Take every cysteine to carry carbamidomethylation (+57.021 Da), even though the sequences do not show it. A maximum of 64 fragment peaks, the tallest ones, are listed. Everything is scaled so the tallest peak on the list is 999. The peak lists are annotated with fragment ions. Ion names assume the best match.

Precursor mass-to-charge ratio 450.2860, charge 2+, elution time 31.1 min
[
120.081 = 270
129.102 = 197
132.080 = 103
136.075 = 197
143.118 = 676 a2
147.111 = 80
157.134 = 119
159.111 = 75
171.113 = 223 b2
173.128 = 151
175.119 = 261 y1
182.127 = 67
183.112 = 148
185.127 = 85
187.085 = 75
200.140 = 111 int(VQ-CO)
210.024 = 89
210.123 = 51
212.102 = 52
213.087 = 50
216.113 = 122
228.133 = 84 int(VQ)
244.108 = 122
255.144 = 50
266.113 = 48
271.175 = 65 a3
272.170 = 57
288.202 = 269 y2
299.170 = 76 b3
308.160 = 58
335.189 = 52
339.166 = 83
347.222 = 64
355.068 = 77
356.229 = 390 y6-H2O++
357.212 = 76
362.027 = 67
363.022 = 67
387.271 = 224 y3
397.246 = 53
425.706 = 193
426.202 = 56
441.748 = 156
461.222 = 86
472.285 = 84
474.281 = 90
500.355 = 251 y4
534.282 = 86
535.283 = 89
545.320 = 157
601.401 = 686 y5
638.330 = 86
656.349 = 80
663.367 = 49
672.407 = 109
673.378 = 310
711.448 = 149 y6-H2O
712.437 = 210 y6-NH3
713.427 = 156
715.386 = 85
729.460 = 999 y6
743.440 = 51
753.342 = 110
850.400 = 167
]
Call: AVQTLVIR
Certainty: 0.99
Close rivals: -
PTMs: none | Calculated mass: 898.5600 Da | Explained intensity: 48% | Order not fixed by the main ion series: A1-V2

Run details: The digesting enzyme was trypsin. Data were collected with HCD fragmentation on LTQ Orbitrap Elite.